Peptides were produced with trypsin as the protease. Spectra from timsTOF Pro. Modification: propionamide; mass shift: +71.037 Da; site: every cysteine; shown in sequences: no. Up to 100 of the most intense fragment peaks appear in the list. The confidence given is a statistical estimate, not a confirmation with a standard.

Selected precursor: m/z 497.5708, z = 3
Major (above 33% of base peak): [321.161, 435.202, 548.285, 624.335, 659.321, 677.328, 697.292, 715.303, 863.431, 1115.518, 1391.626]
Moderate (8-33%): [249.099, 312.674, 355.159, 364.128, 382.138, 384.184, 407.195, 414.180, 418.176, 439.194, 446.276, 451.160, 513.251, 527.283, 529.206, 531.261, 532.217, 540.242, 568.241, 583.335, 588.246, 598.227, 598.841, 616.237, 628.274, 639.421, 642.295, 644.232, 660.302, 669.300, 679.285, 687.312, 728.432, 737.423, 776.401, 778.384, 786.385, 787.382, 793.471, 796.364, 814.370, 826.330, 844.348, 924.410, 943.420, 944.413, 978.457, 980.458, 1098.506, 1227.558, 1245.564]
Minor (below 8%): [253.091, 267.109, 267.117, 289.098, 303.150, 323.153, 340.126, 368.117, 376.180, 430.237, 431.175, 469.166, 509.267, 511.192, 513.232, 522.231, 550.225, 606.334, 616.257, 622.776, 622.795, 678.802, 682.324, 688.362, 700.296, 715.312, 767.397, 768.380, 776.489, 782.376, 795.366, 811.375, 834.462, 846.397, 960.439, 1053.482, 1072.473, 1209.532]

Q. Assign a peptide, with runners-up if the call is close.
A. VFEHDSVELNCK
Confidence in the match: 99%

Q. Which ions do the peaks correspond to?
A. y2 at 321.161, y3 at 435.202, y4 at 548.285, y5 at 677.328, y6 at 776.401, y7 at 863.431, y8 at 978.457, y9 at 1115.518, y10^2 at 622.776, y11 at 1391.626, b3 at 376.180, b4 at 513.251, b5 at 628.274, b6 at 715.303, b7 at 814.370, b8 at 943.420, y2-18 at 303.150, y3-17 at 418.176, y4-17 at 531.261, y5-18 at 659.321, y5-17 at 660.302, y7-17 at 846.397, y8-18 at 960.439, y9-17 at 1098.506, y11-18^2 at 687.312, b6-18 at 697.292, b7-18 at 796.364, int. EH-18 at 249.099, int. HD at 253.091, int. EH at 267.109, int. NC at 289.098, int. HDS at 340.126, int. EHD-18 at 364.128, int. EHD at 382.138, int. FEH at 414.180, int. DSVE at 431.175, int. HDSV at 439.194, int. EHDS at 469.166, int. FEHD at 529.206

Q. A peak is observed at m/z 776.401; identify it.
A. Peak m/z 776.401 -> y6: the last 6 residues (VELNCK), charge 1+.